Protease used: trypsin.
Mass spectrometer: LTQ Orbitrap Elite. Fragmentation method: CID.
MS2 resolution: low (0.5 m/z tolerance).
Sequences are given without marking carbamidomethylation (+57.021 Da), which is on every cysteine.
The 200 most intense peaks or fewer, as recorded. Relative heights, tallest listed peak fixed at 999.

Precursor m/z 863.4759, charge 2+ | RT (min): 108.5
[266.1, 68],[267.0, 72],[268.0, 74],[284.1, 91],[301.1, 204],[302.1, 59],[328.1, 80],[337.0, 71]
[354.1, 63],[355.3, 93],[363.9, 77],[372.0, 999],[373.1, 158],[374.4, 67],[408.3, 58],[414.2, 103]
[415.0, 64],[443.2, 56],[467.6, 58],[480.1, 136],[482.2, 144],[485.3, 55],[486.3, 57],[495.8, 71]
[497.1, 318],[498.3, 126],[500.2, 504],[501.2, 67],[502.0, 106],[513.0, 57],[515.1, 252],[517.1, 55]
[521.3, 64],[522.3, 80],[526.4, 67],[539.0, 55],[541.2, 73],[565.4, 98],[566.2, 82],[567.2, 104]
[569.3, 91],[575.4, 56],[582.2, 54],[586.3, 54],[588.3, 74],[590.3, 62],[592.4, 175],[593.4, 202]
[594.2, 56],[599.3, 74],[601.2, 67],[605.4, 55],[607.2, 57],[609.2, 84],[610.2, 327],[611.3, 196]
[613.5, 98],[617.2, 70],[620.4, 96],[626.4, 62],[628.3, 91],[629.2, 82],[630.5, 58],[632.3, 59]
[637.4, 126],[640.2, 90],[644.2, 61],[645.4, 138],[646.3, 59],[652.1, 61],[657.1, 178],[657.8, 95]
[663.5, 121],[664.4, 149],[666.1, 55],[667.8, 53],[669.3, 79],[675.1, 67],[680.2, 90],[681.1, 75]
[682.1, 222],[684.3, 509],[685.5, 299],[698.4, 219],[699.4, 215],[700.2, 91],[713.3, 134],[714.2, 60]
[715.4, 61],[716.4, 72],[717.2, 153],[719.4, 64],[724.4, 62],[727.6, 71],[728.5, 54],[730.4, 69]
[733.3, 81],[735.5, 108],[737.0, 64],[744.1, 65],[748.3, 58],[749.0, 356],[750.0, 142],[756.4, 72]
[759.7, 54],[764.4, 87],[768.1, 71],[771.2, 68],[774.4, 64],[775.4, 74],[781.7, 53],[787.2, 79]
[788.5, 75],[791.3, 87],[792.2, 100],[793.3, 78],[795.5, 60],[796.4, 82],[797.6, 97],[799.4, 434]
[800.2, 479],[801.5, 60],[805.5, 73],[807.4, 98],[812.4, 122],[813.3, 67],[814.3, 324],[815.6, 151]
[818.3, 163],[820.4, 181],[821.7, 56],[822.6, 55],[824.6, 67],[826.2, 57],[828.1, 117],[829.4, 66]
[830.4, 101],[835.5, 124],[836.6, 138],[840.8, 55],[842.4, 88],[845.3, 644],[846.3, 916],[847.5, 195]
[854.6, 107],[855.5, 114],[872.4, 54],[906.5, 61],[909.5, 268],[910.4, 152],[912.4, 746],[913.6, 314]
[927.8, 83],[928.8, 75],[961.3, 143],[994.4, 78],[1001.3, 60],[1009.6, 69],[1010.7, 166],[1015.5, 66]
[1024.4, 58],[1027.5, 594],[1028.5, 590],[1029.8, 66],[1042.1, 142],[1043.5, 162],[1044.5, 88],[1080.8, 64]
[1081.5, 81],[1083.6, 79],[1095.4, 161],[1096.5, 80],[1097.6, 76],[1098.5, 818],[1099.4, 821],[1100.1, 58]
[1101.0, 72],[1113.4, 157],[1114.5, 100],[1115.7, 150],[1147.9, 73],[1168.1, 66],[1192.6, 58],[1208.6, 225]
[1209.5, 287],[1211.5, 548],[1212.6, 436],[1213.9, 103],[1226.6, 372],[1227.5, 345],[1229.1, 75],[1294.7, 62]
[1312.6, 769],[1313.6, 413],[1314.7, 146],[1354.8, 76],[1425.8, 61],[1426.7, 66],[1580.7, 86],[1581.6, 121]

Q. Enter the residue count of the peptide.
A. Number of residues: 16.

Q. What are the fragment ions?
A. 301.1 b3, 354.1 y3-H2O, 372.0 y3, 373.1 y3 isotope, 414.2 b4, 482.2 y4-H2O, 497.1 b5-H2O, 498.3 b5-H2O isotope, 500.2 y4, 501.2 y4 isotope, 515.1 b5, 610.2 b6-H2O, 628.3 b6, 682.1 b7-NH3, 684.3 y6, 713.3 y13 2+, 749.0 y14 2+, 799.4 y7, 814.3 b8, 854.6 precursor-H2O 2+, 912.4 y8, 913.6 y8 isotope, 1024.4 b10-H2O, 1027.5 y9, 1081.5 y10-NH3, 1095.4 b11-H2O, 1096.5 b11-H2O isotope, 1098.5 y10, 1113.4 b11, 1114.5 b11 isotope, 1209.5 b12-NH3, 1211.5 y11, 1212.6 y11 isotope, 1226.6 b12, 1227.5 b12 isotope, 1294.7 y12-H2O, 1312.6 y12, 1313.6 y12 isotope, 1425.8 y13, 1426.7 y13 isotope

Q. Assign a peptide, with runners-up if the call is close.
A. NDALTLADIDALKPQK
Estimated confidence: almost certain